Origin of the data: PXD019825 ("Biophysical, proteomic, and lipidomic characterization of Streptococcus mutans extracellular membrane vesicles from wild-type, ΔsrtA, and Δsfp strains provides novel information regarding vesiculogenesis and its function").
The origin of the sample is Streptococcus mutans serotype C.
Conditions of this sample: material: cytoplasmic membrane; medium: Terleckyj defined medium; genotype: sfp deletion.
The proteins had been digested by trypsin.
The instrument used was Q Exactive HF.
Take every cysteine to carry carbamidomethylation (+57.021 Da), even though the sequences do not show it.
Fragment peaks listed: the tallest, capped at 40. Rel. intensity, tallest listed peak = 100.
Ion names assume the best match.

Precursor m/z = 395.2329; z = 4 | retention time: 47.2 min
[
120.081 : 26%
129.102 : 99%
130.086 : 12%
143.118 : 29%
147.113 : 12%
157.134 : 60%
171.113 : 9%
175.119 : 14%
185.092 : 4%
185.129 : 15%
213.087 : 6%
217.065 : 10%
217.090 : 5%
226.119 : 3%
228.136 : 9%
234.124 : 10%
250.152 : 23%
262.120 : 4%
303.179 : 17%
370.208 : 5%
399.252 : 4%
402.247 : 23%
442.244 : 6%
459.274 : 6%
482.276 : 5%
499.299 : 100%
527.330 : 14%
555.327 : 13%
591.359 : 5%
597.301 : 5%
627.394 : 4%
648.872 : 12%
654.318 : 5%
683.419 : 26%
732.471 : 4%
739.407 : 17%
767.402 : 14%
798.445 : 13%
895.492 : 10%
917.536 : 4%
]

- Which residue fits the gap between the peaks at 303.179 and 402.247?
  The spacing of 99.068 matches valine (V), whose residue mass is 99.068.

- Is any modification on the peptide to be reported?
  No, none to report.

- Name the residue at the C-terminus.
  Arginine, i.e. R.

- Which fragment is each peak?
  y4 at 499.299; a2 at 157.134; internal GL-CO at 143.118; y4^2+ at 250.152; y3 at 402.247; y2 at 303.179; b2 at 185.129; y1 at 175.119; y11^2+ at 648.872; y8-NH3 at 895.492; internal GL at 171.113; internal VQ at 228.136; internal PD at 213.087; internal IRDG at 442.244; internal PDIRDG at 654.318; y10^2+ at 591.359; internal PDIRD at 597.301; y4-NH3 at 482.276; y5 at 627.394; internal PD-CO at 185.092; y7^2+ at 399.252

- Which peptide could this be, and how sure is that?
  ALPDIRDGLKPVQR (confidence 99%)

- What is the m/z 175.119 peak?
  You are looking at y1 at m/z 175.119, which corresponds to the last residue (R), charge 1+.

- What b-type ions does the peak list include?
  b2.